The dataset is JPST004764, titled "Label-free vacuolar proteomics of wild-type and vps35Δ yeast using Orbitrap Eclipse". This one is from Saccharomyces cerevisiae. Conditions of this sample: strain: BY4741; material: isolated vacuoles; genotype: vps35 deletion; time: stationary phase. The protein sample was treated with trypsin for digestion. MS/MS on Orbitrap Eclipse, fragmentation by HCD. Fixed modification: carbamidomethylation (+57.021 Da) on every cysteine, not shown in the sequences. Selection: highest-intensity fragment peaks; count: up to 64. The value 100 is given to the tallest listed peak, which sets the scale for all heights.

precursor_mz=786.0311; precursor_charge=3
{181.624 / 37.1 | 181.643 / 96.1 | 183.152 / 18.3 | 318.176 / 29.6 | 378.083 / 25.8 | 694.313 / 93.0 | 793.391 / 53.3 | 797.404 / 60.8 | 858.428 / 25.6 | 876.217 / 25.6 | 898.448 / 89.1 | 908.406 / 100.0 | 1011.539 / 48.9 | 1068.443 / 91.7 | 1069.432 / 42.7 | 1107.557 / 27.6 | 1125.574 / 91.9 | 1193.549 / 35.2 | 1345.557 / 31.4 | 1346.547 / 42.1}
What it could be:
#1 KPVDIEDTINYCDVNDFNGK (prob. 0.90)
Chemical formula: C101H154N26O37S | Calculated mass: 2355.0689 Da | Intensity explained: 67% | Bond coverage: 9 of 19 | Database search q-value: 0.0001 | Measured neutral mass: 2355.071 Da | Order taken from the database: K1-D7, N15-F17, N18-K20
Ion assignments:
y3+	318.176
y6+	694.313
y7+	793.391
b7+	797.404
b8+	898.448
y8+	908.406
b9+	1011.539
y9+	1068.443
b10-H2O+	1107.557
b10+	1125.574
y11+	1345.557